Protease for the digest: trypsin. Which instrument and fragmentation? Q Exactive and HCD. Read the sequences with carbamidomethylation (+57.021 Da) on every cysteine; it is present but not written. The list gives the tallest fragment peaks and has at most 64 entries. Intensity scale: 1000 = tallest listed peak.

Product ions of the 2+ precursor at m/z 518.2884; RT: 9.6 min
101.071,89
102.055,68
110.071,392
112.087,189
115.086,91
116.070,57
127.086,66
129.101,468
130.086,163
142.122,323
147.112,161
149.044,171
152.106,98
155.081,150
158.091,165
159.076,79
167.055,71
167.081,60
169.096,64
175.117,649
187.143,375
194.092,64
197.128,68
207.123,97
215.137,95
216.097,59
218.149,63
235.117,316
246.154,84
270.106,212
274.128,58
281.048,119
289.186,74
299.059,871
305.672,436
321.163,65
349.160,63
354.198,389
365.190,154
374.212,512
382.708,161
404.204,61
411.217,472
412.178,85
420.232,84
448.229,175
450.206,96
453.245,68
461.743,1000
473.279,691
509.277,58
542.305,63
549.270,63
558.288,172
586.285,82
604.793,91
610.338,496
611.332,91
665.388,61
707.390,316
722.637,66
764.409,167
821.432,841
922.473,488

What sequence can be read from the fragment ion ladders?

The neutral mass calculated from the precursor m/z 518.2884 and charge 2+ is 1034.562 Da.

Reading from the C-terminal end, the y series starts at water plus a proton (19.018):
y1 175.117: +156.099 = R
y2 246.154: +71.037 = A
y3 374.212: +128.058 = Q
y4 473.279: +99.067 = V
y5 610.338: +137.059 = H
y6 707.390: +97.052 = P
y7 764.409: +57.019 = G
y8 821.432: +57.023 = G
y9 922.473: +101.041 = T
Subtracting the last y ion from MH+: 113.10 = L/I

Peptide match ITGGPHVQAR; calc. mass 1034.562 Da. Telling L from I takes more than these masses.

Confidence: 0.90
What each peak is: 175.117 y1, 246.154 y2, 374.212 y3, 473.279 y4, 610.338 y5, 305.672 y5++, 707.390 y6, 354.198 y6++, 764.409 y7, 382.708 y7++, 821.432 y8, 411.217 y8++, 922.473 y9, 461.743 y9++, 215.137 b2, 158.091 y1-NH3, 197.128 b2-H2O, 187.143 a2, 509.277 p-H2O++, 127.086 internal-GP-CO, 155.081 internal-GP, 159.076 internal-TG, 207.123 internal-PH-CO, 216.097 internal-TGG, 235.117 internal-PH, 349.160 internal-GGPH, 365.190 internal-HVQ, 101.071 Q immonium, 110.071 H immonium, 112.087 R-NH3 immonium